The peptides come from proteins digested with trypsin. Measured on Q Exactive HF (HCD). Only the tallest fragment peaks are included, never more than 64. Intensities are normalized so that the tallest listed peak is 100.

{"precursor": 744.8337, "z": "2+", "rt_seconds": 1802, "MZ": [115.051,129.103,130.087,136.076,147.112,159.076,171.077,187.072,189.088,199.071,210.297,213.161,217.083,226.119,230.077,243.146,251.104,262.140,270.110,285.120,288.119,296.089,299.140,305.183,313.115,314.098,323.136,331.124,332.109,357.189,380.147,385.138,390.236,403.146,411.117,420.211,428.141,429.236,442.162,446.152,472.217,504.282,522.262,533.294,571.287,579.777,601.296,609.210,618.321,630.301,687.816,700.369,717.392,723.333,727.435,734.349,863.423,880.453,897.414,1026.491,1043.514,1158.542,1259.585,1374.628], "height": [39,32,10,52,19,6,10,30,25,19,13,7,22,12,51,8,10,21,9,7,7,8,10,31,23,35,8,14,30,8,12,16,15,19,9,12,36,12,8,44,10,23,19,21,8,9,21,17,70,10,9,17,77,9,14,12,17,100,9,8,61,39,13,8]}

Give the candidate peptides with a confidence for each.
[Carbamyl]-ADTDYYVNNKDK
Match confidence: 90%
Runners-up: none in contention

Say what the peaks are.
y7 880.453
y6 717.392
y5 618.321
y8 1043.514
imm Y 136.076
b2 230.077
b4 446.152
b1 115.051
y9 1158.542
b4-H2O 428.141
internal DTD-H2O 314.098
y1-H2O 129.103
internal DTD 332.109
internal DT-CO 189.088
y4 504.282
b3-H2O 313.115
internal DT 217.083
y5-NH3 601.296
y2 262.140
y8 2+ 522.262
internal DT-H2O 199.071
y1 147.112
y7-NH3 863.423
y6-NH3 700.369
b5 609.210
y3 390.236
b3 331.124
y10 1259.585
internal TDY 380.147
y1-NH3 130.087
internal NNKD 472.217
y10 2+ 630.301
y11 2+ 687.816
y9 2+ 579.777
y11 1374.628
y8-NH3 1026.491
internal DYY 442.162
internal NNK 357.189
internal NK 243.146

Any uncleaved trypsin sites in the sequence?
1, located after K10.

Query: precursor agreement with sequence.
The calculated m/z comes out at 744.8337, for an error of 0.0 ppm.

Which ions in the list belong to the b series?
b1, b2, b3, b4 and b5.